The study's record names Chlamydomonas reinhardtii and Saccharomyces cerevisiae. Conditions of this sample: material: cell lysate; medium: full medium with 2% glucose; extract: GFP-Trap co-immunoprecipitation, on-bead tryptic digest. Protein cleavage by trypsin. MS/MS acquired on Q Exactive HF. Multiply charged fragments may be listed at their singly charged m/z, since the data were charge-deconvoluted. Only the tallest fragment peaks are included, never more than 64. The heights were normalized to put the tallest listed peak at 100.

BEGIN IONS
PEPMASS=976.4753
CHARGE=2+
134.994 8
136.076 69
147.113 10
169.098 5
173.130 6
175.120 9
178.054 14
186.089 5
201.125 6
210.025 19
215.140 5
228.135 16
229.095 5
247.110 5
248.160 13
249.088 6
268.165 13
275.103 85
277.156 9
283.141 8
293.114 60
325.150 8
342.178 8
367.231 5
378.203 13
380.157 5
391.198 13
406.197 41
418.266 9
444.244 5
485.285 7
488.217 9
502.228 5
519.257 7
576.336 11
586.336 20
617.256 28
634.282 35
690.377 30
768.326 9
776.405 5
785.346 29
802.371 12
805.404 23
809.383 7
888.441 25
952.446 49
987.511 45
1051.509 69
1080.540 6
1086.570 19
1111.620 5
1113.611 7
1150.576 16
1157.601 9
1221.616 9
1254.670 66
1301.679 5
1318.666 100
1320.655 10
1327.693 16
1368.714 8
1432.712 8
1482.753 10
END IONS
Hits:
  (+42.01)-SYLNNPAVVM(+15.99)DNGTGLTK [99%]
Molecular formula: C83H134N22O30S
Precursor mass error: +0.2 ppm
Explained intensity: 81%
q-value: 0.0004
Source protein: Actin-related protein 3 (ARP3, P47117)
Position in protein: 2-19
Residues the ladder does not order: S1-Y2, G13-T14, G15-L16
Peaks accounted for:
imm Y	136.076
y1+	147.113
int PA	169.098
int LT	215.140
int LN	228.135
int NN	229.095
int VM(+15.99)	247.110
y2+	248.160
int PAV	268.165
b2-H2O+	275.103
int YL	277.156
int NPA	283.141
b2+	293.114
int LNN	342.178
int PAVV	367.231
a3+	378.203
int YLN	391.198
b3+	406.197
y4+	418.266
b4-H2O+	502.228
y6+	576.336
b5-NH3+	617.256
b5+	634.282
y7+	690.377
b7-NH3+	785.346
b7+	802.371
y8+	805.404
y9-CH4SO+	888.441
y9+	952.446
y10-CH4SO+	987.511
y10+	1051.509
y11+	1150.576
y12+	1221.616
y13-CH4SO+	1254.670
y13+	1318.666
y14-CH4SO+	1368.714
y14+	1432.712
y15-CH4SO+	1482.753